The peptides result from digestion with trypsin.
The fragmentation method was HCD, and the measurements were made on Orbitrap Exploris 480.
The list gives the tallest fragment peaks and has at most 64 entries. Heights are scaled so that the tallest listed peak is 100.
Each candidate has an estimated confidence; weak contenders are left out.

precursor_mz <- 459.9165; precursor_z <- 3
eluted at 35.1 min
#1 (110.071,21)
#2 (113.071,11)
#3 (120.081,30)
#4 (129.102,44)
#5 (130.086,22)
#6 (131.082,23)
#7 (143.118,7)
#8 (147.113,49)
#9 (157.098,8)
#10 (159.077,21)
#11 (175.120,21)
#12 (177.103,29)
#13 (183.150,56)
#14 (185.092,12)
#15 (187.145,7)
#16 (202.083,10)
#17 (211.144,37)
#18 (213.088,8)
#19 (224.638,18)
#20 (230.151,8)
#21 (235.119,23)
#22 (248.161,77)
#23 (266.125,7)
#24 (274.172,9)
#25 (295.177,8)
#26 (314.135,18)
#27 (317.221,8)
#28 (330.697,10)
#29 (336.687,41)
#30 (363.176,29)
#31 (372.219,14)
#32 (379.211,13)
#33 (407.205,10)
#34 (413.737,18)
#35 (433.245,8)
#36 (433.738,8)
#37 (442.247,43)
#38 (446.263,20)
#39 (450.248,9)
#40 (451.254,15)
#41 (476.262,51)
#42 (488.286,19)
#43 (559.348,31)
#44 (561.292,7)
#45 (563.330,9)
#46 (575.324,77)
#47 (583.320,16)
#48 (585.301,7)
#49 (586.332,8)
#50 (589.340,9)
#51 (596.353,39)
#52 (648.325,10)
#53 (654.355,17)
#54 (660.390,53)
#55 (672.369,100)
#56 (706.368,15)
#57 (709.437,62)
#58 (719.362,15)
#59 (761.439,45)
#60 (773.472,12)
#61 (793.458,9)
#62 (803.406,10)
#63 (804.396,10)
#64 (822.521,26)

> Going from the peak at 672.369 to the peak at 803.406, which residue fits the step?
Difference 131.037, in line with methionine (M) (residue mass 131.040).

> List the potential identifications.
- PHQIVMPSAIER (99%)

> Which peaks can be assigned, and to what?
110.07  H immonium
175.12  y1
235.12  b2
336.69  y6^2
363.18  b3
379.21  internal-HQI
476.26  b4
488.29  y4
575.32  b5
654.36  y6-18
672.37  y6
706.37  b6
803.41  y7

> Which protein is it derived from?
Ubiquitin carboxyl-terminal hydrolase 9X (Usp9x, P70398), residues 1978 to 1989.

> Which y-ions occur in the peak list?
y1, y4, y6 and y7.

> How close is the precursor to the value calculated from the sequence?
Theory gives m/z 459.9151; the error is then +3.1 ppm.

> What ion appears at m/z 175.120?
m/z 175.120 corresponds to y1, i.e. the last residue (R), charge 1+.